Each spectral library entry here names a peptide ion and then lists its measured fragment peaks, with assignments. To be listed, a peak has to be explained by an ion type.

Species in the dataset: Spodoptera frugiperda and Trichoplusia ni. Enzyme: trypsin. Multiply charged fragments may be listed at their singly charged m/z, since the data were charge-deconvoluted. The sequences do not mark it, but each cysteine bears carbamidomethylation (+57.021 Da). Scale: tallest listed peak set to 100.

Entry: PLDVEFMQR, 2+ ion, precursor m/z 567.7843
120.08 [2] <imm(F)>
175.12 [4] <y1>
183.15 [38] <a2>
211.14 [9] <b2>
326.17 [22] <b3>
397.25 [4] <a4>
425.24 [2] <b4>
434.22 [2] <y3>
581.29 [14] <y4>
710.33 [25] <y5>
809.40 [29] <y6>
924.43 [100] <y7>
1037.51 [44] <y8>
1134.57 [10] <prec>
Chance of being right: 99%

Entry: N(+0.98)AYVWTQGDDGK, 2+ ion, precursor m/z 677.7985
129.10 [13] <y1-H2O>
130.09 [5] <y1-NH3>
136.08 [62] <imm(Y)>
147.11 [12] <y1>
159.08 [6] <a2>
159.09 [5] <imm(W)>
204.13 [5] <y2>
319.16 [4] <y3>
350.14 [35] <b3>
421.21 [6] <a4>
449.20 [4] <b4>
491.21 [21] <y5>
602.24 [13] <y6-NH3>
619.26 [4] <y6>
720.32 [37] <y7>
906.40 [100] <y8>
1005.45 [29] <y9>
Chance of being right: 98%